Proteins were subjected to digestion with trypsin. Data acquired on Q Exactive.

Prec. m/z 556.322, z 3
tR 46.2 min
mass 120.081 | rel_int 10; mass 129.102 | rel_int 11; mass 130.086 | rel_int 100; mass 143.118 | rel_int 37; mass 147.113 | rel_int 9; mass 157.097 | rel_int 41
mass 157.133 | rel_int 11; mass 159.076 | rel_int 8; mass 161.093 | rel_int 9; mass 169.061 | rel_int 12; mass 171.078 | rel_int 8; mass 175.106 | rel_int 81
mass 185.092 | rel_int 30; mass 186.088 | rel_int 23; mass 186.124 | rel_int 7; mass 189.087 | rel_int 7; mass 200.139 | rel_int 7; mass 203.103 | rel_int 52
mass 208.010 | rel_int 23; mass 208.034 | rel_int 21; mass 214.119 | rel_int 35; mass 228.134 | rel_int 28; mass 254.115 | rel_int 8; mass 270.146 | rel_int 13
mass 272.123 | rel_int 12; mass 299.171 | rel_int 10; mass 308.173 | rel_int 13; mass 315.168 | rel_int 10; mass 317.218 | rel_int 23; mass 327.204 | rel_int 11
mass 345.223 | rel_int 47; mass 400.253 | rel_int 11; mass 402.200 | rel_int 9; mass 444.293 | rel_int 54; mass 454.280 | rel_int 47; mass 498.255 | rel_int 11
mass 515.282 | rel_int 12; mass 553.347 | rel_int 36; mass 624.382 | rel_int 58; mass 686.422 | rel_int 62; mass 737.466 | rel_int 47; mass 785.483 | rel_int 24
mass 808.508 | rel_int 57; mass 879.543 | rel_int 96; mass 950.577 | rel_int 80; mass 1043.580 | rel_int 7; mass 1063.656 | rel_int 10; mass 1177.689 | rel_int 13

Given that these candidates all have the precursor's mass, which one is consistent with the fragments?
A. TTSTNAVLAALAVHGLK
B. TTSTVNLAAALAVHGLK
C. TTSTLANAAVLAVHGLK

B, which is TTSTVNLAAALAVHGLK. Per candidate, the matched b and y ions number 10 for A, 13 for B and 8 for C.

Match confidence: very high, 99%
Annotated peaks:
130.086: y1-NH3
879.543: y9
175.106: a2
950.577: y10
624.382: y6
808.508: y8
203.103: b2
737.466: y7
454.280: y4
553.347: y5
214.119: VN internal
185.092: b2-H2O
228.134: NL internal
317.218: y3
308.173: AVH internal
1177.689: y12
272.123: b3-H2O
129.102: y1-H2O
327.204: VNL internal
1063.656: y11
315.168: TVN internal
147.113: y1
161.093: TS-CO internal
402.200: STVN internal
171.078: TS-H2O internal
186.124: VN-CO internal
1043.580: b11
200.139: NL-CO internal
189.087: TS internal
Looks chimeric with: GQINVNEEVEIVGIR [z=3] - b2 186.088, b3 299.171, y3 345.223, y4 444.293, y6 686.422, y7 785.483